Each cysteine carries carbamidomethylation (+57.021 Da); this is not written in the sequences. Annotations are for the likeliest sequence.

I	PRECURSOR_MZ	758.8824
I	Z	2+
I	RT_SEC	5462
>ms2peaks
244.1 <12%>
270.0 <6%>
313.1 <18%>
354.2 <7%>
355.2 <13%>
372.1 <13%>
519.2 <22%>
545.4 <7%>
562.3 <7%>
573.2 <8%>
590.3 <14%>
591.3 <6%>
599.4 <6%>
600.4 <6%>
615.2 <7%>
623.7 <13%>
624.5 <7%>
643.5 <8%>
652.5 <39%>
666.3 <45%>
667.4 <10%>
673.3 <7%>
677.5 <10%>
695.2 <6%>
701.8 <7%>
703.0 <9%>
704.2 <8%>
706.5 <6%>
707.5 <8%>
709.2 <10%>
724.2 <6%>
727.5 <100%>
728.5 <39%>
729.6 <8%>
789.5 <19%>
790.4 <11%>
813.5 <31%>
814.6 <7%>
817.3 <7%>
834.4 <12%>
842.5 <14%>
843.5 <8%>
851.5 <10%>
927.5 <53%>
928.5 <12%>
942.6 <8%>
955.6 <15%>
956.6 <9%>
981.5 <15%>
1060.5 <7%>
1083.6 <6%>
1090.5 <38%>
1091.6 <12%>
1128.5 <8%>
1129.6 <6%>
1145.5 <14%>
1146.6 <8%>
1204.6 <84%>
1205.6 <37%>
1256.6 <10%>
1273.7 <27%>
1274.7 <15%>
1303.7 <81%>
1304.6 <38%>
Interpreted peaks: y2+ = 244.1, y3+ = 372.1, y4+ = 519.2, y5+ = 666.3, y6+ = 813.5, y7+ = 927.5, y8+ = 1090.5, y9+ = 1204.6, y10+ = 1303.7, y10++ = 652.5, b3+ = 313.1, b5+ = 590.3, b7+ = 851.5, b9+ = 1145.5, b10+ = 1273.7, y3-H2O+ = 354.2, y3-NH3+ = 355.2, b5-NH3+ = 573.2, b7-NH3+ = 834.4, b8-NH3+ = 981.5, b9-NH3+ = 1128.5, b10-NH3+ = 1256.6, a5+ = 562.3, b5+ isotope = 591.3, y5+ isotope = 667.4, y6+ isotope = 814.6, y7+ isotope = 928.5, y8+ isotope = 1091.6, b9-NH3+ isotope = 1129.6, b9+ isotope = 1146.6, y9+ isotope = 1205.6, b10+ isotope = 1274.7, y10+ isotope = 1304.6
Best match: NVVNYNFFFQPK
Assignment confidence: 99%
Also possible: n/a
Modified residues: none
Elemental formula: C74H101N17O18
Monoisotopic mass: 1515.7510 Da
Mass error: -0.5 ppm
Backbone bonds with an ion: 9 of 11
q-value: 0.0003
Protein's organism: Mesomycoplasma hyopneumoniae
Neutral mass: 1515.750 Da
Order taken from the database: N1-V2, P11-K12

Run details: Species listed for the study: Mesomycoplasma hyopneumoniae 232 and Mycoplasma feriruminatoris. Whole-proteome label-free shotgun comparison of a slow-growing mycoplasma (M. hyopneumoniae) and a fast-growing one (M. feriruminatoris) to study proteome features linked to growth rate. Cells of each species were grown in their own medium, lysed with urea or SDS buffer, with two biological replicates per condition and species. Sample conditions: strain: 232; material: cells; medium: Hayflick medium without glucose with 0.5% sodium pyruvate; time: 48 h growth. Digestion was done with trypsin. Fragment spectra were generated by CID and measured on LTQ Orbitrap Velos. Fragments were measured at unit resolution, so match them within 0.5 m/z.